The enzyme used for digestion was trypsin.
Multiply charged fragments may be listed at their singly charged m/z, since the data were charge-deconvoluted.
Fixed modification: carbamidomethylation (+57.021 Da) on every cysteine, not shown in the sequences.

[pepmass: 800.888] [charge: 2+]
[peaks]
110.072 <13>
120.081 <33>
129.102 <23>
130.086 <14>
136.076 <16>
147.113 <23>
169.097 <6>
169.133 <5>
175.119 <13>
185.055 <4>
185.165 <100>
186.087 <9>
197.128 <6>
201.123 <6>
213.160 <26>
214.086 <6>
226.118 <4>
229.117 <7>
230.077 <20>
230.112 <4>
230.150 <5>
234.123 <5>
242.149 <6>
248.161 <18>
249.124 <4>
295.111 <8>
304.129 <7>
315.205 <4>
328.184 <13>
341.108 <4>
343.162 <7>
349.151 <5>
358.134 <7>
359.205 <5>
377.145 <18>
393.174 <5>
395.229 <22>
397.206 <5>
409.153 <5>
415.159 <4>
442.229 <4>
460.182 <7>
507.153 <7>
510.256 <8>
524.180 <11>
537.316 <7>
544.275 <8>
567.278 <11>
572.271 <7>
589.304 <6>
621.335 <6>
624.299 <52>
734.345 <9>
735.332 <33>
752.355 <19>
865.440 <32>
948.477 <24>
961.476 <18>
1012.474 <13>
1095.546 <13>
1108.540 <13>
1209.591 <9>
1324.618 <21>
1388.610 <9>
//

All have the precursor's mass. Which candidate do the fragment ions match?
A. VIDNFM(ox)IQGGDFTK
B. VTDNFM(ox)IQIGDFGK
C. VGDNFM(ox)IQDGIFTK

Choose A, VIDNFM(ox)IQGGDFTK. Number of matched b and y ions: 14 for A, 2 for B and 3 for C.

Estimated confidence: 99%
Marked peaks: imm. F at 120.081, y1-H2O at 129.102, y1-NH3 at 130.086, y1 at 147.113, a2 at 185.165, internal-QG at 186.087, internal-ID-CO at 201.123, b2 at 213.160, internal-ID at 229.117, internal-DN at 230.077, y2-H2O at 230.150, internal-IQ at 242.149, y2 at 248.161, internal-FT at 249.124, internal-FM(ox) at 295.111, b3 at 328.184, internal-IDN at 343.162, internal-QGGD at 358.134, internal-DNF at 377.145, y3 at 395.229, internal-NFM(ox) at 409.153, b4 at 442.229, y4 at 510.256, internal-DNFM(ox) at 524.180, y5 at 567.278, b5-NH3 at 572.271, b5 at 589.304, y6 at 624.299, y7-H2O at 734.345, y7-NH3 at 735.332, y7 at 752.355, y8 at 865.440, y9-CH4SO at 948.477, y9 at 1012.474, y10-CH4SO at 1095.546, y11-CH4SO at 1209.591, y12-CH4SO at 1324.618, y12 at 1388.610